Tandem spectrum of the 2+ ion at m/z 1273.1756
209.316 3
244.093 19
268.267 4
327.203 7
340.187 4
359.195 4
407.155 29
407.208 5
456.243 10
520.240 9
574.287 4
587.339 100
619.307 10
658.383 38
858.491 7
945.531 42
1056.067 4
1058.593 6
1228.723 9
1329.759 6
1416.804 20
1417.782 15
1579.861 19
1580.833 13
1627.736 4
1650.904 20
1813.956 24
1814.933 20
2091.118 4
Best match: VINEYIYAYSTGLISSIAPLETK
Reliability: high, 99%
Elemental formula: C118H185N25O37
Calculated monoisotopic mass: 2544.3363 Da
Mass error: +0.1 ppm
Share of listed intensity explained: 83%
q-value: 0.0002
Organism: Nitrososphaera viennensis
Matched peaks:
587.339,y5
658.383,y6
858.491,y8
945.531,y9
1058.593,y10
1228.723,y12
1329.759,y13
1416.804,y14
1579.861,y15
1650.904,y16
1813.956,y17
327.203,b3
456.243,b4
619.307,b5
359.195,y3-H2O
244.093,int NE
340.187,int PLE
407.155,int NEY
520.240,int INEY

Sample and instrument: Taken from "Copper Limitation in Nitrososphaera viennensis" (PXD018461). The sample comes from Nitrososphaera viennensis EN76. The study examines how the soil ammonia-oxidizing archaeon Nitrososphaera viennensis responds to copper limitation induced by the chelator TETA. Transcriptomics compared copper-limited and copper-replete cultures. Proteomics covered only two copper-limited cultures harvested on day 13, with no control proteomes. Recorded for this sample: strain: EN76; material: cells; treatment: copper limitation (TETA chelator); time: 13 days; extract: TRIzol protein extract. The proteins had been digested by trypsin. The mass spectrometer used for acquisition was Q Exactive Plus. Multiply charged fragments may be listed at their singly charged m/z, since the data were charge-deconvoluted.